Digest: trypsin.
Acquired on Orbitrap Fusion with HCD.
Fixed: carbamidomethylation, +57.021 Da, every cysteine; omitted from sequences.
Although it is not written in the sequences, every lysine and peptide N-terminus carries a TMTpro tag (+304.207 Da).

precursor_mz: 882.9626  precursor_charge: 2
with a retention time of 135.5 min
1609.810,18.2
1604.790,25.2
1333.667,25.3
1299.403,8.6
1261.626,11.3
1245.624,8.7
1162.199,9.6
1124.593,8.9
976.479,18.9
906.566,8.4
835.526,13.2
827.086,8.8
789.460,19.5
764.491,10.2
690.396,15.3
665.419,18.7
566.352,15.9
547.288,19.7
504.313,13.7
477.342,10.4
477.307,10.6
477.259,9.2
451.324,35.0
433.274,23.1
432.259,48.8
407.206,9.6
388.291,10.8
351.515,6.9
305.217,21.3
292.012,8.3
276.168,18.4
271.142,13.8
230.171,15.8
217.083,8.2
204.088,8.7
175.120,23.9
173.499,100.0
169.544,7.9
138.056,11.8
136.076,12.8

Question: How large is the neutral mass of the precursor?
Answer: 1763.911 Da, which is the difference m/z − 1.00728 multiplied by 2.

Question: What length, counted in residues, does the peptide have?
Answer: Residues: 14.

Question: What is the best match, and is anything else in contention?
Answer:
1) QAWVVTGGDDSGIR [99%]

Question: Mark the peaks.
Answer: 175.120 [y1]; 432.259 [y4]; 547.288 [y5]; 976.479 [y10]; 1261.626 [y12]; 433.274 [b1]; 504.313 [b2]; 690.396 [b3]; 789.460 [b4]; 1333.667 [b10]; 305.217 [whole tag]